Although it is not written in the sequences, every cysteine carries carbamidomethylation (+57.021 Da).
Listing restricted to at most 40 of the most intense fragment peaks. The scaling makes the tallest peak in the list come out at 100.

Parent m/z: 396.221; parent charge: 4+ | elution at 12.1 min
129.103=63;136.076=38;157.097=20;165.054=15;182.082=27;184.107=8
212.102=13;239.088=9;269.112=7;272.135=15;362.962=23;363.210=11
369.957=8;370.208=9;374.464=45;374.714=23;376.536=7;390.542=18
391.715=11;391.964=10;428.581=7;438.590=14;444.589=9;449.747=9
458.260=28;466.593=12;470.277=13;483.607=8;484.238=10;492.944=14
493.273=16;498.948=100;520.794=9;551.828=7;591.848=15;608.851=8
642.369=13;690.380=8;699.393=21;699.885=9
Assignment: SPNTGKKSGKIKSSY
Probability correct: 99%
Competing matches: none
Calculated mass: 1580.8522 Da | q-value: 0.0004 | Organism: Homo sapiens | Precursor neutral mass: 1580.855 Da | Residues the ladder does not order: G5-G9, K12-S13
Identified fragments: 136.076 Y immonium; 157.097 a2; 182.082 y1; 184.107 PN-CO internal; 212.102 PN internal; 269.112 y2; 363.210 y6++; 374.464 y14++++; 374.714 y14++++ 13C; 391.715 precursor-H2O++++; 391.964 precursor-NH3++++; 428.581 y12+++; 438.590 b13+++; 466.593 y13+++; 484.238 y4; 493.273 b10++; 498.948 y14+++; 591.848 y11++; 642.369 y12++; 690.380 y13-H2O++; 699.393 y13++

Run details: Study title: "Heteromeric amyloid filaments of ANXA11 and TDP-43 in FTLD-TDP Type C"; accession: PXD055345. Organism(s): Homo sapiens. Recorded for this sample: material: prefrontal cortex, sarkosyl-insoluble filament extract; clinical group: FTLD-TDP type C; extract: sarkosyl-insoluble, chymotrypsin digest; fraction: 5. The digestion used chymotrypsin. The instrument in this experiment was Q Exactive Plus; ions were fragmented by HCD.